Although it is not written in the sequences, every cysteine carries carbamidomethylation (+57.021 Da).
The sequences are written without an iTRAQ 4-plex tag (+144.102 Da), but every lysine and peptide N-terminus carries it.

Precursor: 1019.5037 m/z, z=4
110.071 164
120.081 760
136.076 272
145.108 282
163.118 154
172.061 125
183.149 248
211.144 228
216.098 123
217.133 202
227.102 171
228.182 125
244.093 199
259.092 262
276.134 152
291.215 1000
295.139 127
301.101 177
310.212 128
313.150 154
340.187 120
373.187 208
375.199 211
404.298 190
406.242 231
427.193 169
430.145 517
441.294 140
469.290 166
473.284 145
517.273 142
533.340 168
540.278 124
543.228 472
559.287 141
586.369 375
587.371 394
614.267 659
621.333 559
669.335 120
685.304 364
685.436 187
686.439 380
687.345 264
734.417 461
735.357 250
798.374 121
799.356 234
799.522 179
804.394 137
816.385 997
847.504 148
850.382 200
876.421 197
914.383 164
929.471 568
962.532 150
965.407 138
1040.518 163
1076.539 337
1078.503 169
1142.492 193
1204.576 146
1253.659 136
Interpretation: ETPSQEIFFQDTPFQNTPSQNIQYQDILSQDK
Reliability: very likely
Modified residues: only the fixed ones
Error: +2.9 ppm
Intensity explained: 51%
Bonds covered: 13 of 31
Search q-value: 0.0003
Protein: Membrane-spanning 4-domains, subfamily A, member 14 (Ms4a14, A0A087WSD2)
Residues: 742-773
Organism: Mus musculus
Assigned peaks: imm. F (120.081), imm. Y (136.076), intact tag (145.108), internal SQ (216.098), internal QD (244.093), internal FQ (276.134), y1+ (291.215), internal PSQ-H2O (295.139), internal PSQ (313.150), internal PFQ (373.187), b2+ (375.199), y2+ (406.242), internal PSQN (427.193), y3-NH3+ (517.273), internal PSQNI (540.278), b4+ (559.287), y4+ (621.333), b5-H2O+ (669.335), b5+ (687.345), y5+ (734.417), b6-H2O+ (798.374), b6-NH3+ (799.356), b6+ (816.385), y6+ (847.504), b7+ (929.471), y7+ (962.532), b8+ (1076.539), y9+ (1253.659)

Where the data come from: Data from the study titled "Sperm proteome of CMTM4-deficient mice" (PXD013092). The sample derives from Mus musculus. Recorded for this sample: material: sperm; itraq mix: Cmtm4 knockout and wild type. Proteolysis: trypsin. MS instrument: Q Exactive.